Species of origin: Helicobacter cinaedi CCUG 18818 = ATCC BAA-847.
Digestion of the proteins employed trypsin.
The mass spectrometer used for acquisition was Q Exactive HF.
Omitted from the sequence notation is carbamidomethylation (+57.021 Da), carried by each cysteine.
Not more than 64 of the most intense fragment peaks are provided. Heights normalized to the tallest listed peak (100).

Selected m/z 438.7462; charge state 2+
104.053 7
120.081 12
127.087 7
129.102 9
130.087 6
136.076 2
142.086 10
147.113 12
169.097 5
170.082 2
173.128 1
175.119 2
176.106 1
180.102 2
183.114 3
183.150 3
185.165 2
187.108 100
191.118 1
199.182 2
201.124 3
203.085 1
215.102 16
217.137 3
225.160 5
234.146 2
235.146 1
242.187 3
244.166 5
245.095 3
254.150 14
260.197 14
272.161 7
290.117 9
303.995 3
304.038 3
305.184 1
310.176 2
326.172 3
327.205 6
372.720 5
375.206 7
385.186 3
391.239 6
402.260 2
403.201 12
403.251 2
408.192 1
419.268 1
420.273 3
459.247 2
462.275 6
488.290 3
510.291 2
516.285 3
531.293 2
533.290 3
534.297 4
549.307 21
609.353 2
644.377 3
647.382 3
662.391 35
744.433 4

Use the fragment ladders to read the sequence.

In neutral form, the 2+ precursor at m/z 438.7462 has a mass of 875.478 Da.

The y ladder begins at 19.018 (water plus a proton) and is read from the C-terminus:
y1 147.113: +128.095 = K
y2 260.197: +113.084 = L/I
y3 391.239: +131.042 = M
y4 462.275: +71.036 = A
y5 549.307: +87.032 = S
y6 662.391: +113.084 = L/I
Last y -> MH+ (whole peptide): 214.09 = a mass that would fit D + V

That gives {214.09}LSAMLK; these steps do not settle the rest. Each L may be isoleucine.

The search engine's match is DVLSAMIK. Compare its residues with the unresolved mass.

DV accounts for the 214.09 gap (calc. 214.095).
Peptide mass: 875.479 Da (calculated).

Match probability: 99%
Ion assignments: 104.053 -> Imm-M; 129.102 -> y1-H2O; 130.087 -> y1-NH3; 147.113 -> y1; 173.128 -> int(LS-CO); 183.114 -> int(LS-H2O); 187.108 -> a2; 201.124 -> int(LS); 203.085 -> int(AM); 215.102 -> b2; 242.187 -> y2-H2O; 254.150 -> int(LSA-H2O); 260.197 -> y2; 272.161 -> int(LSA); 290.117 -> int(SAM); 310.176 -> b3-H2O; 372.720 -> y7-NH3++; 391.239 -> y3; 403.201 -> int(LSAM); 462.275 -> y4; 531.293 -> y5-H2O; 549.307 -> y5; 644.377 -> y6-H2O; 662.391 -> y6; 744.433 -> y7-NH3